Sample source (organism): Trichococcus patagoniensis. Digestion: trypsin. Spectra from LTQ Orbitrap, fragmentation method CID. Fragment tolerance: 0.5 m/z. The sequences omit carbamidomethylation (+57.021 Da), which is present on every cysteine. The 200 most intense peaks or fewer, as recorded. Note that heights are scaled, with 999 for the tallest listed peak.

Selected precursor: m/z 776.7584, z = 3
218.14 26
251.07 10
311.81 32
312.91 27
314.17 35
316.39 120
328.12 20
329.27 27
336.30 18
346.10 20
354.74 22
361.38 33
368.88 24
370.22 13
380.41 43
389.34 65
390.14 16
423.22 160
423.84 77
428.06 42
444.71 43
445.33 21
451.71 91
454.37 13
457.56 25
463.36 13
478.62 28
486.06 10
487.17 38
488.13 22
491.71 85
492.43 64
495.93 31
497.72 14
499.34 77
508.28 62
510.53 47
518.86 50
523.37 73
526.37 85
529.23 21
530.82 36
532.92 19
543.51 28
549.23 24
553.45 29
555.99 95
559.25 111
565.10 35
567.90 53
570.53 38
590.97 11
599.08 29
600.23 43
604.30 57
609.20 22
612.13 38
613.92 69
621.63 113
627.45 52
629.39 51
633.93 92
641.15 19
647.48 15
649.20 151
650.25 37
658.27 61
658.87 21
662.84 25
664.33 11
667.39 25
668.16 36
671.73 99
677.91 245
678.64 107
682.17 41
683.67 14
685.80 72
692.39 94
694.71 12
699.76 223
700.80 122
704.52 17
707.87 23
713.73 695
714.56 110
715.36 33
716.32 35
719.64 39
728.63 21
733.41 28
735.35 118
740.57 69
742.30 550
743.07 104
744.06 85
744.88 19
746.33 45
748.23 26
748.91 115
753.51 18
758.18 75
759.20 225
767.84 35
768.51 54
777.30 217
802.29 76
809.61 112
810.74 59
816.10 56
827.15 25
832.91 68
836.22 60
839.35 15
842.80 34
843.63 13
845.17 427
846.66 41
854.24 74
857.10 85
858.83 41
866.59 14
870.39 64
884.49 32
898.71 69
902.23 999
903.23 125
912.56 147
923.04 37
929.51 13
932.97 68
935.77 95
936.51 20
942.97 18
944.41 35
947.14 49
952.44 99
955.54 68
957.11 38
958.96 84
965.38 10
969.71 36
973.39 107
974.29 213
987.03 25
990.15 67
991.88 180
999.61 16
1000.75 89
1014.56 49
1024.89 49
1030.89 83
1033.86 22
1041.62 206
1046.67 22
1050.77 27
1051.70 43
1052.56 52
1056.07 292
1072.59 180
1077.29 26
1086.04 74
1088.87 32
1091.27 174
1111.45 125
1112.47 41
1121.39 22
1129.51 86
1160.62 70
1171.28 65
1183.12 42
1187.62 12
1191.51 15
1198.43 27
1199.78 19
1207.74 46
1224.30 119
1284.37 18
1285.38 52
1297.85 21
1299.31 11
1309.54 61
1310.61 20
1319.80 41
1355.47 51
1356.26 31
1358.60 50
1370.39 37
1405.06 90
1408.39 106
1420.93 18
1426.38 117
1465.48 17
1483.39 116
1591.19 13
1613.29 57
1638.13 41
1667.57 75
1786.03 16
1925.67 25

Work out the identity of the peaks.
- 902.23: y10
- 713.73: b13++
- 742.30: b14++
- 845.17: y9
- 1056.07: b21++
- 991.88: b20++
- 423.22: y9++
- 903.23: y10 isotope
- 1224.30: b11-H2O
- 1426.38: b13
- 1483.39: b14
- 621.63: b11++
- 678.64: b12++
- 973.39: y11
- 451.71: y10++
- 1129.51: b10
- 1355.47: b12
- 600.23: y13++
- 487.17: y11++
- 543.51: y12++
- 748.23: y8
- 827.15: y9-H2O

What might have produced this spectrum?
1. EKGLAPFAEWLLAGPTGGSVEAK - 0.90

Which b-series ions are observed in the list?
b10, b11, b12, b13, b14, b20 and b21.

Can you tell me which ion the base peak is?
The peak at m/z 902.23 is y10: the last 10 residues (GPTGGSVEAK), charge 1+.